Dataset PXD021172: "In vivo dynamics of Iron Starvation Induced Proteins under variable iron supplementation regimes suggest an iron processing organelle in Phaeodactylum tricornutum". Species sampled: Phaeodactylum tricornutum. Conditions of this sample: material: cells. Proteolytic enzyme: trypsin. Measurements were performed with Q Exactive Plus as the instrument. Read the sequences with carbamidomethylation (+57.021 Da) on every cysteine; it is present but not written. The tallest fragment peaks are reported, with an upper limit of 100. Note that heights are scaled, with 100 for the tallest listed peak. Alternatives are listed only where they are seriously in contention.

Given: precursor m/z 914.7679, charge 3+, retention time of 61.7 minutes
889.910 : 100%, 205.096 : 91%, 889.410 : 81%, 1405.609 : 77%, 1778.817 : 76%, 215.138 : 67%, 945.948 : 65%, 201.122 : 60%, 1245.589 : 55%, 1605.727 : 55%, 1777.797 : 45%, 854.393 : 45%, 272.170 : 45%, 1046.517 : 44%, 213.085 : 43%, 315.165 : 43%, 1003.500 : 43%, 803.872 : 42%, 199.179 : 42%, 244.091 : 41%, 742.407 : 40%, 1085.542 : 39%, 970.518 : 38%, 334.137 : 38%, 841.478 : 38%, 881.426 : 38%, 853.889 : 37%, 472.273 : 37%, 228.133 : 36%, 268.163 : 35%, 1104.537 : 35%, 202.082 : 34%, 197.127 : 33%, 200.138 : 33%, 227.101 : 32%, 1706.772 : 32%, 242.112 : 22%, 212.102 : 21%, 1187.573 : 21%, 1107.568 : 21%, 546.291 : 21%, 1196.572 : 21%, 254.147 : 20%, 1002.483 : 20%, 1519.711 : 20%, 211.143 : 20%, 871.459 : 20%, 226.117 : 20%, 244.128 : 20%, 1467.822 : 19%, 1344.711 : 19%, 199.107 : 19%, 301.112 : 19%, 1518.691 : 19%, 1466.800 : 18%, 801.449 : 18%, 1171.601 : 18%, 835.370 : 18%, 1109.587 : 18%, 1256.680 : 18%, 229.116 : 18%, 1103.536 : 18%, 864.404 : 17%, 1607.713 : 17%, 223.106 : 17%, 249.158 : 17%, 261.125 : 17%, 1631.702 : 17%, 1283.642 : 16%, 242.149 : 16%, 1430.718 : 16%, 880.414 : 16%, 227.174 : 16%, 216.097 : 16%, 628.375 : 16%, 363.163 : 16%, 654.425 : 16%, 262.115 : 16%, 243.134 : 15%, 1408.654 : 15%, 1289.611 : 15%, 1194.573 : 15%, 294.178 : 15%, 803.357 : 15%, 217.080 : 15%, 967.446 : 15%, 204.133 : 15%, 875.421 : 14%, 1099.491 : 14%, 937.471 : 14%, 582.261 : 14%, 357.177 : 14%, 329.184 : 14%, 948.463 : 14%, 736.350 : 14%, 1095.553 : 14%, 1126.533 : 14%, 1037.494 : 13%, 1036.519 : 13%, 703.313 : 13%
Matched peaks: 472.273 y4, 628.375 y5 +R, 742.407 y6 +N, 841.478 y7 +V, 970.518 y8 +E, 1085.542 y9 +D, 1245.589 y10 +C, 1405.609 y11 +C, 703.313 y11++, 1518.691 y12 +L, 1605.727 y13 +S, 803.357 y13++, 1706.772 y14 +T, 853.889 y14++, 1777.797 y15 +A, 889.410 y15++, 945.948 y16++ +I, 1002.483 y17++ +L, 205.096 b2 +FG, 1036.519 b10, 244.128 y2-H2O, 880.414 y15-H2O++, 1037.494 y18-NH3++, 1187.573 y21-NH3++, 835.370 b8-NH3, 948.463 b9-NH3, 1289.611 b23-H2O++, 262.115 internal GFG, 301.112 internal GEN, 315.165 internal NSL, 334.137 internal FGE, 854.393 y14++ 13C, 889.910 y15++ 13C
Top hit: FGFGENSLIATSLCCDEVNRPLDK
Posterior probability: 0.99
Mods: only the fixed ones; Molecular formula: C117H184N32O40S2; Theoretical neutral mass: 2741.2789 Da; Error: +1.1 ppm; Backbone bonds with an ion: 15 of 23; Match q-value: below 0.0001